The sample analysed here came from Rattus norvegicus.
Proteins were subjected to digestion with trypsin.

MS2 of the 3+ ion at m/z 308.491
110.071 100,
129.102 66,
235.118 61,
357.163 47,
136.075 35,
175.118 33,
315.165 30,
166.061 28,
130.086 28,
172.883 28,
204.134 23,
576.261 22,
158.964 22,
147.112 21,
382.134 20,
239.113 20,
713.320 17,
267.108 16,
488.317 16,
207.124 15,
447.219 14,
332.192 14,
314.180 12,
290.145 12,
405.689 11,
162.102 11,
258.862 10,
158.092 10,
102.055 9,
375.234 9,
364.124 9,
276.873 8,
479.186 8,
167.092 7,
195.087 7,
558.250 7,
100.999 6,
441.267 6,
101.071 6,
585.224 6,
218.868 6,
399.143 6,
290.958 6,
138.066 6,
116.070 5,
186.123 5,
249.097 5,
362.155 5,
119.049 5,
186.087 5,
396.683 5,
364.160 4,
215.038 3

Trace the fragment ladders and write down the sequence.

The precursor at m/z 308.491 with charge 3+ has a neutral mass of 922.451 Da.

The y-ion series, read from the C-terminus, with a start of 19.018 (water plus a proton):
y1 147.112: +128.094 = K
y2 204.134: +57.022 = G
y3 332.192: +128.058 = Q
y4 447.219: +115.027 = D
y5 576.261: +129.042 = E
y6 713.320: +137.059 = H
Final y -> MH+: 210.14 = a gap that could be L/I + P

These steps get as far as (210.14 Da)HEDQGK, leaving the gaps open.

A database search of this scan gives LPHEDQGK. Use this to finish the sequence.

LP accounts for the 210.14 gap (calc. 210.137).
Peptide mass: 922.451 Da (calculated).

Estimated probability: 99%
Peak assignments:
* 147.112 = y1
* 204.134 = y2
* 332.192 = y3
* 447.219 = y4
* 576.261 = y5
* 713.320 = y6
* 357.163 = y6^2
* 405.689 = y7^2
* 129.102 = y1-18
* 130.086 = y1-17
* 186.123 = y2-18
* 314.180 = y3-18
* 315.165 = y3-17
* 558.250 = y5-18
* 396.683 = y7-18^2
* 364.124 = internal-HED-18
* 364.160 = internal-PHE
* 382.134 = internal-HED
* 479.186 = internal-PHED
* 101.071 = imm(Q)
* 102.055 = imm(E)
* 110.071 = imm(H)